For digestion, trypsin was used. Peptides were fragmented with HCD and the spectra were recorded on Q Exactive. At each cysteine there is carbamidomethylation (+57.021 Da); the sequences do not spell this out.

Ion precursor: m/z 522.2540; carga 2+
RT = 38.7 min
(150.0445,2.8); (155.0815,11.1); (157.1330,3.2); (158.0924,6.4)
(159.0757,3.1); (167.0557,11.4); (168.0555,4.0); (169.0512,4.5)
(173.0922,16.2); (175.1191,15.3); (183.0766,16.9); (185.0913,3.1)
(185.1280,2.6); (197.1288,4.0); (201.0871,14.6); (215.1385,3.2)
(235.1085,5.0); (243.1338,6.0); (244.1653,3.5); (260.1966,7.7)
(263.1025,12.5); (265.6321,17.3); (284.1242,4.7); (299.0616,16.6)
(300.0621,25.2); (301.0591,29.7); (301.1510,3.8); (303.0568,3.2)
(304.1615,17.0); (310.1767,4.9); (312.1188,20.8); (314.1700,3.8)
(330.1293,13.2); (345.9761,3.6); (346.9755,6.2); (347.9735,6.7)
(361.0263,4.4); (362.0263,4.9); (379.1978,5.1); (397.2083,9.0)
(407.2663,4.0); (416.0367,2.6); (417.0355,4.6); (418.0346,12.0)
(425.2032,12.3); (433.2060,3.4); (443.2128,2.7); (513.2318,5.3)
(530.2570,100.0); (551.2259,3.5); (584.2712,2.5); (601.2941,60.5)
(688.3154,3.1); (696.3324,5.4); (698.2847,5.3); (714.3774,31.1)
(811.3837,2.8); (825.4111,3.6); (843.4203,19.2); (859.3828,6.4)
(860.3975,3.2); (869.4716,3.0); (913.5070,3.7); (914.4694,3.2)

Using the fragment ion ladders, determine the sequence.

In neutral form, the 2+ precursor at m/z 522.2540 has a mass of 1042.493 Da.

Starting from water plus a proton (19.018), the y series reads from the C-terminus:
y1 175.1191: +156.1013 = R
y2 304.1615: +129.0424 = E
y3 433.2060: +129.0445 = E
y4 530.2570: +97.0510 = P
y5 601.2941: +71.0371 = A
y6 714.3774: +113.0833 = L/I
y7 843.4203: +129.0429 = E
Delta mass, final y ion to intact peptide (MH+): 200.08 = a gap that fits A + E (order open)

The b ladder begins at 1.007 (a proton) and is read from the N-terminus:
b2 201.0871: +200.0798 = a gap that fits A + E (order open)
b3 330.1293: +129.0422 = E
b4 443.2128: +113.0835 = L/I

That gives (200.0798 Da)ELAPEER; these steps do not settle the rest. L stands for leucine or isoleucine, which have the same mass.

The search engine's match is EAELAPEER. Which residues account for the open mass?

200.0798: EA, 200.080 by calculation
Total: 1042.493 Da calculated, 1042.493 Da from the precursor.

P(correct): 99%
Labelled peaks: y1 175.1191, y2 304.1615, y3 433.2060, y4 530.2570, y4++ 265.6321, y5 601.2941, y5++ 301.1510, y6 714.3774, y7 843.4203, b2 201.0871, b3 330.1293, b4 443.2128, y1-NH3 158.0924, y4-NH3 513.2318, y5-NH3 584.2712, y7-H2O 825.4111, b2-H2O 183.0766, b3-H2O 312.1188, b4-H2O 425.2032, a2 173.0922, int. LA-CO 157.1330, int. LA 185.1280, int. EL-CO 215.1385, int. EL 243.1338, int. AEL 314.1700